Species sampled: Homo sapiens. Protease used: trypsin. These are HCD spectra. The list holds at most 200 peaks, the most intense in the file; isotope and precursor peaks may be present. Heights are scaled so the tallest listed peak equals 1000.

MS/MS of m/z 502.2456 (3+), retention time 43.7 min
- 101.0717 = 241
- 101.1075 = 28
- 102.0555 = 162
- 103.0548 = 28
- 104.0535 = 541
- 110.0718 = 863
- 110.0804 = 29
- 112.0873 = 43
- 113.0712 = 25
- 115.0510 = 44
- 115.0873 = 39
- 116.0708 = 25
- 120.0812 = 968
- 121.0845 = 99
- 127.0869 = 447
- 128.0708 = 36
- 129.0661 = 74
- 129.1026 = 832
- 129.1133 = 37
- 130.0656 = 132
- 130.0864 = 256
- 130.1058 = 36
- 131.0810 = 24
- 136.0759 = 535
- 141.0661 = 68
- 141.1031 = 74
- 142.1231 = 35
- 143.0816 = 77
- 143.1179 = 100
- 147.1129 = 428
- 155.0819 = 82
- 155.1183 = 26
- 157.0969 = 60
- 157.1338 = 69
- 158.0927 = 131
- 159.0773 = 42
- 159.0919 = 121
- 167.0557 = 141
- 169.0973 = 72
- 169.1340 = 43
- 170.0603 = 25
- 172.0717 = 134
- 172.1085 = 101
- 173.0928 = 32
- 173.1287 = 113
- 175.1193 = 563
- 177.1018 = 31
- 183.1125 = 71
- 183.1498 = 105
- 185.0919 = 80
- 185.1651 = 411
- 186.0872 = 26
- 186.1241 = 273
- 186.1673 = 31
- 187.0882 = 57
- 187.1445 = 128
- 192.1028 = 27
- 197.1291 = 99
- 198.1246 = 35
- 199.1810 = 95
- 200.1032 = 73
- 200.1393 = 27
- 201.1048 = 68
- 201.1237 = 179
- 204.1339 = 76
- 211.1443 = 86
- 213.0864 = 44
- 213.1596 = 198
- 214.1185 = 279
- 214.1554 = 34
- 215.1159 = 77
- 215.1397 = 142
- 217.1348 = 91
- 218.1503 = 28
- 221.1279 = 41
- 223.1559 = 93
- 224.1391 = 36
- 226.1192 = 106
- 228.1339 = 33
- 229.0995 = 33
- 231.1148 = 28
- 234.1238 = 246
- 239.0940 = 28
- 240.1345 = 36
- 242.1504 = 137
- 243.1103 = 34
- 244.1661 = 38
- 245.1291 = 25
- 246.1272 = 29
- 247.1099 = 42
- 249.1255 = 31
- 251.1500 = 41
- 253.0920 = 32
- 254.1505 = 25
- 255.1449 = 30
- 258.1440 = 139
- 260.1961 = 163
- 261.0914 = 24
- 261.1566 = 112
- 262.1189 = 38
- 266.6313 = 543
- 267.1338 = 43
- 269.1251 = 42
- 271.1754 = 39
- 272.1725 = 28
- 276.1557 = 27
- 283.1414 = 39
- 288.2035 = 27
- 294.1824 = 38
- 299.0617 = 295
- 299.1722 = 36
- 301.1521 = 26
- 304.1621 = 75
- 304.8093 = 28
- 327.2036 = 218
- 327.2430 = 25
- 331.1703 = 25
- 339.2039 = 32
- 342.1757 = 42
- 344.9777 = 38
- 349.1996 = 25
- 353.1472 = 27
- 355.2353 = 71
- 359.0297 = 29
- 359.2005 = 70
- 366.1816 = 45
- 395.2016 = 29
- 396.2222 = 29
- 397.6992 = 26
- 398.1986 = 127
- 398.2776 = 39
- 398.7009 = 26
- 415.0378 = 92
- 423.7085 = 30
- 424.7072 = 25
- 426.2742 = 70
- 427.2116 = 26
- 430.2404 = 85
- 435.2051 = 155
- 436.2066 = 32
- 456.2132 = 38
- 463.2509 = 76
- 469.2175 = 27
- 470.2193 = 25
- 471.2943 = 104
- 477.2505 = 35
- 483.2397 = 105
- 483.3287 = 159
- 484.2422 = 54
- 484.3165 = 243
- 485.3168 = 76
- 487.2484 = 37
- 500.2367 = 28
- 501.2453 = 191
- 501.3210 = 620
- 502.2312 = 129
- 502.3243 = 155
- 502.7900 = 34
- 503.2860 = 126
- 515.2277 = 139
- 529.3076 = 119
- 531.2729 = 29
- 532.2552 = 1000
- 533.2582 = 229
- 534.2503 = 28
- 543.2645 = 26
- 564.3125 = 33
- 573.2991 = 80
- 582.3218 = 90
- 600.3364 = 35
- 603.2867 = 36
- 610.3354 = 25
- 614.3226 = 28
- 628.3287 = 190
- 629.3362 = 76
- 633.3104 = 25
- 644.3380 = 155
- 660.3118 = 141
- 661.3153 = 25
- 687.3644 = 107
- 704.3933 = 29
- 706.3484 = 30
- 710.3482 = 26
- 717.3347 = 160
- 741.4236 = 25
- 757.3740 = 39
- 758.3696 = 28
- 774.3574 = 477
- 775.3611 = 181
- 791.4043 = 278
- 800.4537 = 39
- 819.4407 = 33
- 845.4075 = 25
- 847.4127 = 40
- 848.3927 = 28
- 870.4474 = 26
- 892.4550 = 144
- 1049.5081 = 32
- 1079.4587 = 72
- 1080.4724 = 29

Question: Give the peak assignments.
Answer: 175.1193 y1; 304.1621 y2; 435.2051 y3; 532.2552 y4; 266.6313 y4++; 603.2867 y5; 660.3118 y6; 717.3347 y7; 774.3574 y8; 1079.4587 y11; 213.1596 b2; 327.2036 b3; 426.2742 b4; 600.3364 b6; 158.0927 y1-NH3; 515.2277 y4-NH3; 582.3218 b6-H2O; 185.1651 a2; 398.2776 a4; 172.0717 internal-GGG; 186.0872 internal-GGA; 226.1192 internal-GAP; 243.1103 internal-GGGA; 283.1414 internal-GGAP; 301.1521 internal-NVS; 102.0555 imm(E); 104.0535 imm(M); 112.0873 imm(R-NH3); 129.1133 imm(R); 186.1673 a2 isotope; 267.1338 y4++ isotope; 436.2066 y3 isotope; 533.2582 y4 isotope; 661.3153 y6 isotope; 775.3611 y8 isotope

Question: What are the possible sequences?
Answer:
1. LVNVSSMGGGAPMER (confident)

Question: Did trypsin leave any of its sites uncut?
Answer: Missed sites: 0.